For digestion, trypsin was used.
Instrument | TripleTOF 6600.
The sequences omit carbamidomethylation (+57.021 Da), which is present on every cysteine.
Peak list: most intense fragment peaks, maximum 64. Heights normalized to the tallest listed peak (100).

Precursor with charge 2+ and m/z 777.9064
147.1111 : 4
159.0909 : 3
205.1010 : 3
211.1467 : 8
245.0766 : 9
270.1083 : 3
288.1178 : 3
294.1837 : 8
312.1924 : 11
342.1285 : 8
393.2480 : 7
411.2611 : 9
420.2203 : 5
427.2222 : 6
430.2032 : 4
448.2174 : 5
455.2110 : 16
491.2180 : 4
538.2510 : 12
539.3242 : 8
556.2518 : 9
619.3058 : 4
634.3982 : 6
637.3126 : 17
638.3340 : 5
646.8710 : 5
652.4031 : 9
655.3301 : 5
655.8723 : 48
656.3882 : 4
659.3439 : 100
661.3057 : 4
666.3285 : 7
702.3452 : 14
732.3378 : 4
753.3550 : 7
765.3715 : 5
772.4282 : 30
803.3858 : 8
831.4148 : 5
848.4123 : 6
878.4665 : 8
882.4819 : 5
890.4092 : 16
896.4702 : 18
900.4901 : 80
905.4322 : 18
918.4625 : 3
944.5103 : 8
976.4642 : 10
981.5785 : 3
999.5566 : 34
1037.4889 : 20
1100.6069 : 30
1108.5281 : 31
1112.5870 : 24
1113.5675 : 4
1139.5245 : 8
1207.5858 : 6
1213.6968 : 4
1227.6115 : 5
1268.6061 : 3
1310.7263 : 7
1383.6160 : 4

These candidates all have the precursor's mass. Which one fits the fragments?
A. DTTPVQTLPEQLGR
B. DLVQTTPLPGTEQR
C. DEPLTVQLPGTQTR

C (DEPLTVQLPGTQTR).

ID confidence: very strong, 99%
Labelled peaks: 245.0766 -> b2 | 312.1924 -> internal PLT | 342.1285 -> b3 | 411.2611 -> internal PLTV | 455.2110 -> b4 | 538.2510 -> b5-H2O | 556.2518 -> b5 | 637.3126 -> b6-H2O | 646.8710 -> y12-H2O^2 | 652.4031 -> internal PLTVQL | 655.3301 -> b6 | 655.8723 -> y12^2 | 659.3439 -> y6 | 765.3715 -> b7-H2O | 772.4282 -> y7 | 878.4665 -> b8-H2O | 882.4819 -> y8-H2O | 896.4702 -> b8 | 900.4901 -> y8 | 999.5566 -> y9 | 1100.6069 -> y10 | 1213.6968 -> y11 | 1310.7263 -> y12